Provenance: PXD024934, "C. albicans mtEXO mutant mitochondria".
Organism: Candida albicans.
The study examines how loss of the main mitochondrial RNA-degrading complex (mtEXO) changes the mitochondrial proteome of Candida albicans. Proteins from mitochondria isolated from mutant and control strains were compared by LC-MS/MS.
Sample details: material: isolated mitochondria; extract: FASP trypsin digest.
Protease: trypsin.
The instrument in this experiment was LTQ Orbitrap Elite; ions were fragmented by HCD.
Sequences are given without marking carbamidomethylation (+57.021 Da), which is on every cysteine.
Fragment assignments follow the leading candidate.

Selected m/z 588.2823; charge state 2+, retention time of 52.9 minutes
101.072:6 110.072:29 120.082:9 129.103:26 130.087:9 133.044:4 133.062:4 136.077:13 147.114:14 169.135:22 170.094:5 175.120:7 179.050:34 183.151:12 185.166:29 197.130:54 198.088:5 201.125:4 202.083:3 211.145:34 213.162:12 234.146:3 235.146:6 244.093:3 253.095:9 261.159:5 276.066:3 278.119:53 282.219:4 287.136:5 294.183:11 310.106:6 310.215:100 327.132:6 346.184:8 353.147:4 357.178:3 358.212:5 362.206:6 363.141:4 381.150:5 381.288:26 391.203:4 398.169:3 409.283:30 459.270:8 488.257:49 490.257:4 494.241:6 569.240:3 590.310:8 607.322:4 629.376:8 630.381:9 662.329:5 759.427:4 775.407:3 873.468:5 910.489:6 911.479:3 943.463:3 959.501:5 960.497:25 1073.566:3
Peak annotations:
- 110.072: imm. H
- 129.103: y1-H2O
- 147.114: y1
- 294.183: y2
- 120.082: imm. F
- 253.095: b2
- 130.087: y1-NH3
- 494.241: b4
- 101.072: imm. Q
- 381.150: b3
- 391.203: y3-H2O
- 133.044: imm. C(cam)
- 607.322: b5
- 363.141: b3-H2O
- 569.240: y4
Peptide: HDQLICDFK
Conf.: 0.90
Modified residues: only the fixed ones
Chemical formula: C51H78N14O16S
Monoisotopic mass: 1174.5441 Da
Cleavages seen: 6 of 8
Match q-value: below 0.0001
Protein: Rav2p (RAV2, A0A1D8PQ08)
Position in protein: 166-174
Protein's organism: Candida albicans
Measured neutral mass: 1174.550 Da